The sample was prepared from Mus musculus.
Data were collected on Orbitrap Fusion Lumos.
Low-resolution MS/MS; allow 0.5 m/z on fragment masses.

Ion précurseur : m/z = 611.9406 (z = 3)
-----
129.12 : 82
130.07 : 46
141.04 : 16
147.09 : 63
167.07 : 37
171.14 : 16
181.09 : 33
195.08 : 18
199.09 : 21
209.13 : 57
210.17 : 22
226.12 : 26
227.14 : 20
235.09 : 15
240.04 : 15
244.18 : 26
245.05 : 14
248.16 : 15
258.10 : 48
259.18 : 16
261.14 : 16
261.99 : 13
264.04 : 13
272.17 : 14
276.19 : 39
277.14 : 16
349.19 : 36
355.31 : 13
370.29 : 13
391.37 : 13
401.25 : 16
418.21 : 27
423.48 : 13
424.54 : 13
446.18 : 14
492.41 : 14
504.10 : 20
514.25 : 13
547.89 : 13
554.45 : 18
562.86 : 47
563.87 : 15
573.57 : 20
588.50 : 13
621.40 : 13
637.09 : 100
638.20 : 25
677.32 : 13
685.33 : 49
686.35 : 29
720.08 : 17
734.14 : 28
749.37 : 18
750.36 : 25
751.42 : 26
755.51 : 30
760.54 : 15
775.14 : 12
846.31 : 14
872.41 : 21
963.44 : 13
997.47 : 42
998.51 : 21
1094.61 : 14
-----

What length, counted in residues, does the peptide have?
Length: 16 residues.

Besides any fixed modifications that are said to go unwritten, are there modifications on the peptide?
Yes. The peptide carries the following: phosphorylation on S4.

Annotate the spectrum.
147.09 [y1 +K], 276.19 [y2 +E], 391.37 [y3 +D], 492.41 [y4 +T], 621.40 [y5 +E], 872.41 [y8 +PGP], 588.50 [y10++ +FR], 637.09 [y11++ +P], 685.33 [y12++ +P], 129.12 [y1-H2O], 720.08 [y13-H3PO4++], 755.51 [y14-H3PO4++], 209.13 [b2-H2O], 199.09 [a2]

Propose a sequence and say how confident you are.
EPAS[Phospho]PPFRPGPETDEK (confident)

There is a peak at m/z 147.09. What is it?
You are looking at y1 at m/z 147.09, which corresponds to the last residue (K), charge 1+.

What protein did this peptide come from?
Semaphorin-4C (Sema4c, Q64151), residues 715 to 730.

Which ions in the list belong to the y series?
y1, y2, y3, y4, y5, y8, y10, y11 and y12.

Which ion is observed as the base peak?
The peak at m/z 637.09 is y11++: the last 11 residues (PFRPGPETDEK), charge 2+.